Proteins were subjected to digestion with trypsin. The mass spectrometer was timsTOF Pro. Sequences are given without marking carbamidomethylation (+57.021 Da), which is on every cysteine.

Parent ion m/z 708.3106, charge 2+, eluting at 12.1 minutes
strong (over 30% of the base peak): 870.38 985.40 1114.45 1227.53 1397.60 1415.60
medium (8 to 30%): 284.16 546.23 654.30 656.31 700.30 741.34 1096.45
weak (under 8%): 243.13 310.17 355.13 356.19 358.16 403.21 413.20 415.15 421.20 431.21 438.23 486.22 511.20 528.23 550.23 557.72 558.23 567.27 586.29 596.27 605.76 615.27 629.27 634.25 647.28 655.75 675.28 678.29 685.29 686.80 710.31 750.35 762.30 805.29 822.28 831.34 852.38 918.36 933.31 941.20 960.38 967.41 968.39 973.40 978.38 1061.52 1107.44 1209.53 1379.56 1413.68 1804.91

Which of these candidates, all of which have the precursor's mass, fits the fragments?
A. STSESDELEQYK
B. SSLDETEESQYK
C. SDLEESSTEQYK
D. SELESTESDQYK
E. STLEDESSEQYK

E, sequence STLEDESSEQYK. Ion matches (b and y): 4 for A, 4 for B, 4 for C, 5 for D and 14 for E.

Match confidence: secure
Assignments: [(284.16, "b3-H2O"), (310.17, "y2"), (358.16, "internal-LED"), (413.20, "b4-H2O"), (421.20, "y3-NH3"), (431.21, "b4"), (438.23, "y3"), (528.23, "b5-H2O"), (546.23, "b5"), (550.23, "y4-NH3"), (557.72, "y9²⁺"), (567.27, "y4"), (605.76, "y10-NH3²⁺"), (654.30, "y5"), (675.28, "b6"), (741.34, "y6"), (762.30, "b7"), (831.34, "b8-H2O"), (852.38, "y7-H2O"), (870.38, "y7"), (960.38, "b9-H2O"), (967.41, "y8-H2O"), (968.39, "y8-NH3"), (978.38, "b9"), (985.40, "y8"), (1096.45, "y9-H2O"), (1114.45, "y9"), (1209.53, "y10-H2O"), (1227.53, "y10"), (1415.60, "p")]